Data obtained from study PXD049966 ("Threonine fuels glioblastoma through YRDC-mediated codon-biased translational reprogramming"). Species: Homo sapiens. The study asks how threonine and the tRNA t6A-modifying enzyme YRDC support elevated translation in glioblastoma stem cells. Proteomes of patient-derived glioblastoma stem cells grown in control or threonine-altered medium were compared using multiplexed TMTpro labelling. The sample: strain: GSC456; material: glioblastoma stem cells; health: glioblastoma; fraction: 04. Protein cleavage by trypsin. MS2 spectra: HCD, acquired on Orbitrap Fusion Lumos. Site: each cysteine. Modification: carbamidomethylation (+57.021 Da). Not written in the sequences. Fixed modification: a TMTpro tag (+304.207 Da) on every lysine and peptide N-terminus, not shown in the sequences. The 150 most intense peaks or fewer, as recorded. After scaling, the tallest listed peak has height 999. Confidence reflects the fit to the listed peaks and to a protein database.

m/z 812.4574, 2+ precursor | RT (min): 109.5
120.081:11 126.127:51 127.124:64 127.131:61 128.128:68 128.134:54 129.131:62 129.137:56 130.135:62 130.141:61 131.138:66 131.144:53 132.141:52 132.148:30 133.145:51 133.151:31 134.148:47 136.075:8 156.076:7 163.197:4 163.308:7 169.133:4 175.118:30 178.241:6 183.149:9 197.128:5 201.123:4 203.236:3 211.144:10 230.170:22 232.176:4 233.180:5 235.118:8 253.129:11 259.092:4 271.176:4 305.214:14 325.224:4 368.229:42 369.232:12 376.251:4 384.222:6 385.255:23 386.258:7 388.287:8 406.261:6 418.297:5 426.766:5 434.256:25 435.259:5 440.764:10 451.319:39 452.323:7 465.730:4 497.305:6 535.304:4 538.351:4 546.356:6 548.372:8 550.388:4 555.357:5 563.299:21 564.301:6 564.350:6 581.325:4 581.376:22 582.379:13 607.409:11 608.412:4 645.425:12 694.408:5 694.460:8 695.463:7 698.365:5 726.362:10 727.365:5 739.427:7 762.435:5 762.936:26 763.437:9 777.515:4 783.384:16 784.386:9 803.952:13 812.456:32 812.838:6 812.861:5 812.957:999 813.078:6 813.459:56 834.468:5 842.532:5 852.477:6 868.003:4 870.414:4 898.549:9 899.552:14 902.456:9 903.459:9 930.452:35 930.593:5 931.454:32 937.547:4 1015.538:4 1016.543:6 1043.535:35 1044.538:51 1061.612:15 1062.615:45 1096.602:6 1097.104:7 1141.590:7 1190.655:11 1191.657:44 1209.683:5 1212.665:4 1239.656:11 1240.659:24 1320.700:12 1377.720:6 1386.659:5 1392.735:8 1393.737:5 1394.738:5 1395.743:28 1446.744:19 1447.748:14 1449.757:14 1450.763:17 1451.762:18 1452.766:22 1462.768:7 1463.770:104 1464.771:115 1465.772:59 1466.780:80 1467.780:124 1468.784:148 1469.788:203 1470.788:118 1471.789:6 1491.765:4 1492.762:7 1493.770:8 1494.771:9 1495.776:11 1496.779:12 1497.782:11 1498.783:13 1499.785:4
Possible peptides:
1) EEYGFLPVPLR | confident
Modifications: only the fixed ones
Calculated mass: 1622.8993 Da
Intensity explained: 33%
Backbone bonds with an ion: 8 of 10
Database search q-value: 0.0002
From protein: Procollagen galactosyltransferase 1 (COLGALT1, Q8NBJ5)
Position in protein: 286-296
Species: Homo sapiens
Neutral mass: 1622.900 Da
Peak assignments: 128.128 tag reporter | 131.138 tag reporter | 127.124 tag reporter | 130.135 tag reporter | 129.131 tag reporter | 130.141 tag reporter | 127.131 tag reporter | 129.137 tag reporter | 128.134 tag reporter | 131.144 tag reporter | 132.141 tag reporter | 133.145 tag reporter | 126.127 tag reporter | 134.148 tag reporter | 368.229 y3-NH3 | 1043.535 b6 | 930.452 b5 | 931.454 b5+i | 812.456 p^2 | 133.151 tag reporter | 132.148 tag reporter | 175.118 y1 | 434.256 b1 | 385.255 y3 | 581.376 y5 | 563.299 b2 | 783.384 b4 | 1061.612 y9 | 305.214 cleaved tag | 582.379 y5+i | 369.232 y3-NH3+i | 120.081 imm(F) | 1190.655 y10 | 1239.656 b8 | 726.362 b3 | 784.386 b4+i | 898.549 y8 | 902.456 a5 | 903.459 a5+i | 136.075 imm(Y) | 694.460 y6 | 695.463 y6+i | 386.258 y3+i | 406.261 a1 | 564.301 b2+i | 564.350 y5-NH3 | 435.259 b1+i | 727.365 b3+i | 698.365 a3 | 271.176 y2-NH3 | 535.304 a2 | 1015.538 a6